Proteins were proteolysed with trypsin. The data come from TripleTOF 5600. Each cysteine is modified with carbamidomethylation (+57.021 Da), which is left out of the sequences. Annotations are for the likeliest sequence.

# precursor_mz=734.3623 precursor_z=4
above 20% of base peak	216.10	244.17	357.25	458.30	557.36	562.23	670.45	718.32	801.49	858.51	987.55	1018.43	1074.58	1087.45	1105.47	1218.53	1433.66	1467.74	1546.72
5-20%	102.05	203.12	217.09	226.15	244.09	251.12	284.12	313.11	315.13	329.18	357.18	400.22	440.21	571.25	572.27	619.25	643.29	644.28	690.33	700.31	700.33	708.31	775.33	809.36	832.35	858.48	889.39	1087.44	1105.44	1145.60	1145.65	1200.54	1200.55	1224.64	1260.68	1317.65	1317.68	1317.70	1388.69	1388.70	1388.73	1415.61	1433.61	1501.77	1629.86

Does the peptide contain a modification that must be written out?
The answer is no.

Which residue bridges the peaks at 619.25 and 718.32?
The peaks are 99.07 apart, matching valine (V) with residue mass 99.07.

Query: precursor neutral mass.
First m/z − 1.00728, then × 4: 2933.420 Da.

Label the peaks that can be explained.
244.17 -> y2 | 357.25 -> y3 | 458.30 -> y4 | 557.36 -> y5 | 670.45 -> y6 | 801.49 -> y7 | 858.51 -> y8 | 987.55 -> y9 | 1074.58 -> y10 | 1145.60 -> y11 | 1317.68 -> y13 | 1388.70 -> y14 | 1501.77 -> y15 | 1629.86 -> y16 | 562.23 -> b5 | 619.25 -> b6 | 718.32 -> b7 | 775.33 -> b8 | 889.39 -> b9 | 1018.43 -> b10 | 1105.47 -> b11 | 1218.53 -> b12 | 1433.61 -> b14 | 1546.72 -> b15 | 226.15 -> y2-H2O | 700.31 -> b7-H2O | 1087.45 -> b11-H2O | 1200.54 -> b12-H2O | 1415.61 -> b14-H2O | 251.12 -> a2 | 690.33 -> a7 | 216.10 -> int. SQ | 244.09 -> int. NE | 284.12 -> int. GPE | 315.13 -> int. AGDA | 329.18 -> int. ISQ | 400.22 -> int. SQIA | 440.21 -> int. PEGVG | 102.05 -> immonium E

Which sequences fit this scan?
FMGPEGVGNESISQIAGDASEGMLVTLPK, 0.99

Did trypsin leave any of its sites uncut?
None present.

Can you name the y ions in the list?
y2, y3, y4, y5, y6, y7, y8, y9, y10, y11, y13, y14, y15 and y16.

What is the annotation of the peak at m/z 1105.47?
m/z 1105.47 is identified as b11, representing the first 11 residues (FMGPEGVGNES), charge 1+.

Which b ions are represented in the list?
b5, b6, b7, b8, b9, b10, b11, b12, b14 and b15.